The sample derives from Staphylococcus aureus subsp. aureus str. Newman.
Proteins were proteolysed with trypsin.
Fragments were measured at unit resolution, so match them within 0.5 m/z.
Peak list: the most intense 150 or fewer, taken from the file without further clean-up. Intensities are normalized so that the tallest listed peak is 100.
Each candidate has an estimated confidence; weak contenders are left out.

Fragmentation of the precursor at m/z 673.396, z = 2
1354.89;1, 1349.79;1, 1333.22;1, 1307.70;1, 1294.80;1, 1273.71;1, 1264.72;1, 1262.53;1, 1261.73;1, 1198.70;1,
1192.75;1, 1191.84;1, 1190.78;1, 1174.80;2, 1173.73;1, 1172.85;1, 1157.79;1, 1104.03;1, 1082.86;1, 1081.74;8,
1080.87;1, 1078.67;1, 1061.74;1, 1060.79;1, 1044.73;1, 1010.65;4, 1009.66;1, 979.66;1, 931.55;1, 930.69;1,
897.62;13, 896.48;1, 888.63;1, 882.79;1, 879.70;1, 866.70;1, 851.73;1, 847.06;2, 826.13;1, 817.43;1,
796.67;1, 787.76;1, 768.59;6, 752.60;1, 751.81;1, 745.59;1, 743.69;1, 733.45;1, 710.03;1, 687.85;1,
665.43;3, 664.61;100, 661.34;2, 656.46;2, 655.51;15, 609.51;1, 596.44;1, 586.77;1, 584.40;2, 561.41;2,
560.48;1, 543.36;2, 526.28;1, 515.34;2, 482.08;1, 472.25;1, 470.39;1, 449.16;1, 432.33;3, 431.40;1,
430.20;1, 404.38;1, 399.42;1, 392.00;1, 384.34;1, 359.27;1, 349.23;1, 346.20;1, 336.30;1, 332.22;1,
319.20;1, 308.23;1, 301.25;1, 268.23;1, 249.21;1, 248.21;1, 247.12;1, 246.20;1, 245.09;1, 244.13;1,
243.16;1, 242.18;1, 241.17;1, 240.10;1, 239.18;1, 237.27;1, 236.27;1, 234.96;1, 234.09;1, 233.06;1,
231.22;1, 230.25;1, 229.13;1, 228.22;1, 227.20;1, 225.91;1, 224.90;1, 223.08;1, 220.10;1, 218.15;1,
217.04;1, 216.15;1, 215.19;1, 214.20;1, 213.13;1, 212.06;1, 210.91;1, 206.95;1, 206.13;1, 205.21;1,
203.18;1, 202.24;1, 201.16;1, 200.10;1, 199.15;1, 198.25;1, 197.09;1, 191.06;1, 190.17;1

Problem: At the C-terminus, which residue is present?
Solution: Lysine (K).

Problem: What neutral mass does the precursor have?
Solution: Multiplying (m/z − 1.00728) by 2 gives a neutral mass of 1344.777 Da.

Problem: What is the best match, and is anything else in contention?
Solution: QK(+8)AIEIANAMLK(+8) (near certain, 99%)

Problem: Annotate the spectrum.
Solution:
b4-NH3 432.33
b5-NH3 561.41
y5 584.40
y6 655.51
y6 M+1 656.46
prec-H2O²⁺ 664.61
y7 768.59
y8 897.62
y9 1010.65
y10 1081.74
y10 M+1 1082.86

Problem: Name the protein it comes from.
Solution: DUF2188 domain-containing protein (NWMN_2406, A0A0H3KIU5), residues 45 to 56.

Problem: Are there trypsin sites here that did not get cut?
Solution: No site was missed.

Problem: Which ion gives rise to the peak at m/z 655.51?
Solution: m/z 655.51 is due to y6, that is, the last 6 residues (ANAMLK), charge 1+.